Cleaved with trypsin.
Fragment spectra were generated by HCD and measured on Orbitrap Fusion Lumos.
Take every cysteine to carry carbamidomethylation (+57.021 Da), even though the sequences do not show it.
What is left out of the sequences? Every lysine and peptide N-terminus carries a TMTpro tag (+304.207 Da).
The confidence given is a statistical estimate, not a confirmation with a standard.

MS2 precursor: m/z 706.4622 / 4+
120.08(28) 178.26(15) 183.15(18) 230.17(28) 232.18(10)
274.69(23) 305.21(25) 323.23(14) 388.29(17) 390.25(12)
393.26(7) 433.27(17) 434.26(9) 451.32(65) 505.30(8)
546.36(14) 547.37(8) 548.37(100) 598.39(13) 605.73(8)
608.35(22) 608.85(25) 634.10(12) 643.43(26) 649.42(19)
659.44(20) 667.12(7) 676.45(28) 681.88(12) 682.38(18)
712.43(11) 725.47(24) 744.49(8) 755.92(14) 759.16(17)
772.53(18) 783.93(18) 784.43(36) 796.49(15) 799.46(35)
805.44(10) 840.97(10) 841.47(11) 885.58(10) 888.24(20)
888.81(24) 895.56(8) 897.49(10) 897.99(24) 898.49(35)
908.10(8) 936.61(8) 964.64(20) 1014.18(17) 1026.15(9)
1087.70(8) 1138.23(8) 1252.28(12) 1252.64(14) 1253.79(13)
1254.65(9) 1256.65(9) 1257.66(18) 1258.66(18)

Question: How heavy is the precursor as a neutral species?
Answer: 2821.820 Da. Working: subtract the proton mass 1.00728 from the m/z, then multiply by 4.

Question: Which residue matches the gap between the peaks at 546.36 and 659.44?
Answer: The residue mass of leucine or isoleucine (L/I) is 113.08, which matches the gap of 113.08.

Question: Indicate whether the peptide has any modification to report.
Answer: No modification to report.

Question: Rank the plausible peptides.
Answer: QILLPFRKPLIVFTPK
Probability correct: 0.99

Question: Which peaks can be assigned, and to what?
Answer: y(1) +K = 451.32; y(2) +P = 548.37; y(2)(2+) = 274.69; y(3) +T = 649.42; y(4) +F = 796.49; y(5) +V = 895.56; y(12)(2+) = 1026.15; y(15)(4+) +ILL = 598.39; b(1) +Q = 433.27; b(2) +I = 546.36; b(3) +L = 659.44; b(4) +L = 772.53; b(10)(2+) = 908.10; b(10)(3+) = 605.73; b(11)(2+) +I = 964.64; b(11)(3+) = 643.43; b(12)(2+) +V = 1014.18; b(12)(3+) = 676.45; b(13)(2+) +F = 1087.70; b(13)(3+) = 725.47; b(14)(2+) +T = 1138.23; b(14)(3+) = 759.16; Imm-F = 120.08; whole tag = 305.21